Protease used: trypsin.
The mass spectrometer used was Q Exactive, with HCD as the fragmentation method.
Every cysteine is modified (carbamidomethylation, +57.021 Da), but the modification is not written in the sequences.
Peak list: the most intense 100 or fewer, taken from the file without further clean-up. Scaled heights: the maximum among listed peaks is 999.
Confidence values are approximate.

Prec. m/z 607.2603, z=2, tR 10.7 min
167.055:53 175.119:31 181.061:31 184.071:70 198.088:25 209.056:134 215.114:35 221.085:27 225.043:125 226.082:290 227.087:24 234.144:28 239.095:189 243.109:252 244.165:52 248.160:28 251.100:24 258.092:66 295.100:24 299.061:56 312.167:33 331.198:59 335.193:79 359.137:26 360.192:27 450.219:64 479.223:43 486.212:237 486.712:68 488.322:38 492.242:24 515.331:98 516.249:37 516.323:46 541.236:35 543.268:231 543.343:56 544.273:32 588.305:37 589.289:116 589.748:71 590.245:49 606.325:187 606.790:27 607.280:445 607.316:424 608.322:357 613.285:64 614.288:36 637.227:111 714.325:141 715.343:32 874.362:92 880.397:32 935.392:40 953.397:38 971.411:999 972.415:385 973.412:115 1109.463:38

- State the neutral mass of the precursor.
  1212.506 Da, calculated as (m/z − 1.00728) × 2.

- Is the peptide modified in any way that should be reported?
  Modifications to report: none.

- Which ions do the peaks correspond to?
  248.160 (y2 +TK), 335.193 (y3 +S), 450.219 (y4 +D), 613.285 (y5 +Y), 714.325 (y6 +T), 874.362 (y7 +C), 971.411 (y8 +P), 486.212 (y8++), 243.109 (b2 +NQ), 953.397 (y8-H2O), 541.236 (y9-H2O++), 226.082 (b2-NH3), 215.114 (a2), 312.167 (a3), 258.092 (internal-PC), 359.137 (internal-PCT), 637.227 (internal-PCTYD), 227.087 (b2-NH3 iso1), 486.712 (y8++ iso1), 614.288 (y5 iso1), 972.415 (y8 iso1), 973.412 (y8 iso2)

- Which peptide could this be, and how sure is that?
  NQPCTYDSTK (prob. 99%)

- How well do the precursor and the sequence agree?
  The expected m/z is 607.2613, making the error -1.7 ppm.